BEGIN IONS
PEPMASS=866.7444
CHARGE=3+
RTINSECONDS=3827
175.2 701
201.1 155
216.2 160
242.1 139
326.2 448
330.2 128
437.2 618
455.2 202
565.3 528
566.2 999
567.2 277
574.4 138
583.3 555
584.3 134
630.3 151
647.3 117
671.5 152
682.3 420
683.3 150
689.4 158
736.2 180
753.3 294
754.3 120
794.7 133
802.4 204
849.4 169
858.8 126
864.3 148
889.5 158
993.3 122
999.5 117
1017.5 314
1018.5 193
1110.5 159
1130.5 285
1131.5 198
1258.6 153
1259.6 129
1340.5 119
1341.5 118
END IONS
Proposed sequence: KKMDADLSQLQTEVEEAVQEC[+47.9847]R, probability 90%
Molecular formula: C104H176N30O43S2 | Precursor error: +6.3 ppm | Backbone bonds with an ion: 16 of 21 | Protein: Myosin-7 (MYH7, P12883) | Location: 1728-1749 | Organism: Homo sapiens
Peak annotations: y1 (175.2), y2 (326.2), y3 (455.2), y4 (583.3), y5 (682.3), y6 (753.3), y9 (1110.5), y11 (1340.5), b5 (574.4), b6 (689.4), b7 (802.4), b8 (889.5), b9 (1017.5), b10 (1130.5), b11 (1258.6), b14++ (794.7), b15++ (858.8), y3-H2O (437.2), y7-H2O (864.3), y4-NH3 or b10++ (566.2), b9-H2O or b18-H2O++ (999.5), y4 isotope (584.3), y5 isotope (683.3), y6 isotope (754.3), b9 isotope (1018.5), b10 isotope (1131.5), b11 isotope (1259.6), y11 isotope (1341.5)

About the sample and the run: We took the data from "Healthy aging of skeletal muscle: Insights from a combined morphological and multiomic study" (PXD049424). The biological source of the sample is Homo sapiens. Sample details: material: skeletal muscle biopsy; clinical group: healthy (no neuromuscular disorder); extract: whole tissue protein lysate, tryptic digest. The proteins were cleaved with trypsin. Peptides were fragmented with HCD and the spectra were recorded on Orbitrap Fusion Lumos. Fragment masses are of low resolution, good to about 0.5 m/z.